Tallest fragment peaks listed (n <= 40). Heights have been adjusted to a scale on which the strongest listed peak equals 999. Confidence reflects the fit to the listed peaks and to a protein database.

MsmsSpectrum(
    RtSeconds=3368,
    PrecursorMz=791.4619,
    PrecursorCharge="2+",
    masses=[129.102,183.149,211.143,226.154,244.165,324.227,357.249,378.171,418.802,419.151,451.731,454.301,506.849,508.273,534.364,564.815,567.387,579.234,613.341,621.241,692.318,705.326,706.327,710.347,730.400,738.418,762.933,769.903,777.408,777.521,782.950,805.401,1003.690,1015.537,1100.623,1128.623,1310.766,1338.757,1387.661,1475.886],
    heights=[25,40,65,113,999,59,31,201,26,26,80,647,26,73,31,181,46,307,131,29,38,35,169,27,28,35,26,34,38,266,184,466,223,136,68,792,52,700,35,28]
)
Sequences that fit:
#1 RC(cam)FDLIPLLPLPK - 99%
Mods: carbamidomethylation on C2 | Neutral mass: 1580.909 Da | Order not shown by the fragments: R1-D4, P12-K13
Ions assigned: 129.102 [y1-H2O]; 183.149 [int IP-CO]; 211.143 [int IP]; 226.154 [y2-H2O]; 244.165 [y2]; 324.227 [int LIP]; 357.249 [y3]; 451.731 [b7 2+]; 454.301 [y4]; 508.273 [b8 2+]; 534.364 [int PLLPL]; 564.815 [b9 2+]; 567.387 [y5]; 579.234 [b4]; 613.341 [b10 2+]; 692.318 [b5]; 777.408 [a6]; 777.521 [y7]; 782.950 [precursor-NH3 2+]; 805.401 [b6]; 1003.690 [y9]; 1015.537 [b8]; 1100.623 [a9]; 1128.623 [b9]; 1310.766 [a11]; 1338.757 [b11]

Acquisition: Sample conditions: run type: standard. Precursor fragmentation: HCD. The peptides are synthetic standards.